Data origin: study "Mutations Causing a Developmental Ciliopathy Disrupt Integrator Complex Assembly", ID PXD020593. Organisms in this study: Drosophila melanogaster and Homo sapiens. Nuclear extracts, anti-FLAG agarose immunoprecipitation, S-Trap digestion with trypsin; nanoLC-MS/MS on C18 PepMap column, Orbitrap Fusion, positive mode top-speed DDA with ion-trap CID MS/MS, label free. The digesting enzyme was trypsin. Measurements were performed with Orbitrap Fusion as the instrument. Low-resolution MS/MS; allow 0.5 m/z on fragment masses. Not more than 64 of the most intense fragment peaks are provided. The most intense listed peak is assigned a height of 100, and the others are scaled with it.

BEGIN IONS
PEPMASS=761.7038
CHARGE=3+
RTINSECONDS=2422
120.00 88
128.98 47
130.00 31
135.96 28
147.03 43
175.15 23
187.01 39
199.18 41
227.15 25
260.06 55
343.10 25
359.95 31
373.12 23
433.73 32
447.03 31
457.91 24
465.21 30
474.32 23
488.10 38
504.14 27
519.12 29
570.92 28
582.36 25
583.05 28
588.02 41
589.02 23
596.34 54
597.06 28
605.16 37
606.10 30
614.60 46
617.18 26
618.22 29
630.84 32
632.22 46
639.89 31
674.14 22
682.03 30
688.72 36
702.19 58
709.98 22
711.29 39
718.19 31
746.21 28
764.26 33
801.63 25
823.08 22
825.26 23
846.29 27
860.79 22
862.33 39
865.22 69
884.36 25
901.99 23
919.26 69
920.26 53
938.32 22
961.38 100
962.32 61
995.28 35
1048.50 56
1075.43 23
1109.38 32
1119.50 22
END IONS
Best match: M[+15.9949]SDGVVLFIDAAEGVMLNTER
Confidence: almost certain
Modified residues: oxidation on M1
Formula: C97H159N25O34S2
Monoisotopic mass: 2282.0923 Da
Error: -1.2 ppm
Cleavages seen: 10 of 20
Neutral mass: 2282.090 Da
Peak identities: imm. F = 120.00; y1 = 175.15; y4 = 519.12; b11++ = 583.05; b6 = 605.16; b12++ = 618.22; y5 = 632.22; y13++ = 709.98; b14++ = 711.29; b7 = 718.19; y6-NH3 = 746.21; y7 = 862.33; b8 = 865.22; y8 = 919.26; y9 = 1048.50; b10-H2O = 1075.43; y10 = 1119.50